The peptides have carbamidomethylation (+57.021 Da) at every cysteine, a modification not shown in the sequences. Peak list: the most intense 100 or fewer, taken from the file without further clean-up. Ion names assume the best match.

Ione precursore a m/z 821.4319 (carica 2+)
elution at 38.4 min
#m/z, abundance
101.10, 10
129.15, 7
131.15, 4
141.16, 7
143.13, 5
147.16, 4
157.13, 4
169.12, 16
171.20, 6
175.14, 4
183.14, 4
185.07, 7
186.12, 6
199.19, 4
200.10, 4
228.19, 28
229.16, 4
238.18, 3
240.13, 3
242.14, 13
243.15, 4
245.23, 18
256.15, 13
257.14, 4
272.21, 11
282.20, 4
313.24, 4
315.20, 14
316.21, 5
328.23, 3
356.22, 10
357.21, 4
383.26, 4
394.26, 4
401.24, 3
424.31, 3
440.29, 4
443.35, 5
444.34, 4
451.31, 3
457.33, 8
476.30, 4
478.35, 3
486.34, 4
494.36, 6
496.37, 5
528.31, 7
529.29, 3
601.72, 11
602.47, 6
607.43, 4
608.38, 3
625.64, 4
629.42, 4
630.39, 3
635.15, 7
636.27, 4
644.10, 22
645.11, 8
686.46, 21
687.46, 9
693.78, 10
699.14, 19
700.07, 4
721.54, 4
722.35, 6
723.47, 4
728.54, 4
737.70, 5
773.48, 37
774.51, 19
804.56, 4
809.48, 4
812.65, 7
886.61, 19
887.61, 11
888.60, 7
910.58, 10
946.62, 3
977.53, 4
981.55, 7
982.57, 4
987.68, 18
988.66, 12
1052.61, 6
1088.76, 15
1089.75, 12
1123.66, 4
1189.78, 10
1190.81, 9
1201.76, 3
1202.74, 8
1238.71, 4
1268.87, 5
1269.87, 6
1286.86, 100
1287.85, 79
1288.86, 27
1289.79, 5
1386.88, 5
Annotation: {"175.14": "y1", "272.21": "y2", "457.33": "y4", "528.31": "y5", "629.42": "y6", "686.46": "y7", "773.48": "y8", "886.61": "y9", "987.68": "y10", "1088.76": "y11", "1189.78": "y12", "1286.86": "y13", "644.10": "y13^2", "228.19": "b3", "356.22": "b4", "157.13": "y1-H2O", "383.26": "y3-NH3", "440.29": "y4-NH3", "1268.87": "y13-H2O", "699.14": "y14-H2O^2", "328.23": "a4", "728.54": "a8", "687.46": "y7 13C", "774.51": "y8 13C", "887.61": "y9 13C", "988.66": "y10 13C", "1089.75": "y11 13C", "1190.81": "y12 13C", "1287.85": "y13 13C"}
Candidate: GGLQPTTTLSGTAGQPR [very strong, 99%]
Modifications: none | Molecular formula: C68H116N22O25 | Calculated mass: 1640.8482 Da | Precursor error: +0.6 ppm | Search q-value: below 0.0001 | Protein's organism: Toxoplasma gondii | Measured neutral mass: 1640.849 Da

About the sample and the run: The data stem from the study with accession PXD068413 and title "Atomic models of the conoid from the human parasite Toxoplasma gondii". Origin (species): Toxoplasma gondii. Enzyme: trypsin. Mass spectrometer: Orbitrap Eclipse. Fragment m/z values are accurate only to about 0.5.